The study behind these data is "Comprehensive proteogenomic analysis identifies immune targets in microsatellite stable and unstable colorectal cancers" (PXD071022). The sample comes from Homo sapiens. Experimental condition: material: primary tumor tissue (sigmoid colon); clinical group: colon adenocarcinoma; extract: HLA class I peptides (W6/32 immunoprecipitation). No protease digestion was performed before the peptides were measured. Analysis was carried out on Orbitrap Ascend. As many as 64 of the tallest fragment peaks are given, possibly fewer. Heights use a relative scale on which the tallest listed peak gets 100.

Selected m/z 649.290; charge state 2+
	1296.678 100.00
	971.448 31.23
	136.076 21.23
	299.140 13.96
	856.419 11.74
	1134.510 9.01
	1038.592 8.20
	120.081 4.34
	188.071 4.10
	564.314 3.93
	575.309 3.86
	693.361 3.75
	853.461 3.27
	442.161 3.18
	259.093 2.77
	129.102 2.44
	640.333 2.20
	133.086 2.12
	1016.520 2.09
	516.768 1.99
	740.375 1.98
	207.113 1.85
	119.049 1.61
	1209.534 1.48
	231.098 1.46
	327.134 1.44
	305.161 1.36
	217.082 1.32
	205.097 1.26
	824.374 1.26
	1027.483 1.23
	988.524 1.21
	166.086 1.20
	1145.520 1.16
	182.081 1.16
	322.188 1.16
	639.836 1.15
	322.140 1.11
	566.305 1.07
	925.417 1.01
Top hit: YYDYEIERF
How sure: high
Other candidates: none
Mods: none
Molecular formula: C62H80N12O19
Theoretical neutral mass: 1296.5663 Da
Share of listed intensity explained: 41%
Bond coverage: 7 of 8
From protein: Zinc finger CCCH domain-containing protein 18 (ZC3H18, Q86VM9)
Taxon: Homo sapiens
Neutral mass: 1296.565 Da
Residues whose order the peaks leave open: I6-E7
Fragment annotation:
mz,ion
971.448,y7
136.076,imm Y
299.140,a2
856.419,y6
1134.510,y8
120.081,imm F
564.314,y4
693.361,y5
442.161,b3
327.134,b2
305.161,y2-NH3
166.086,y1
322.188,y2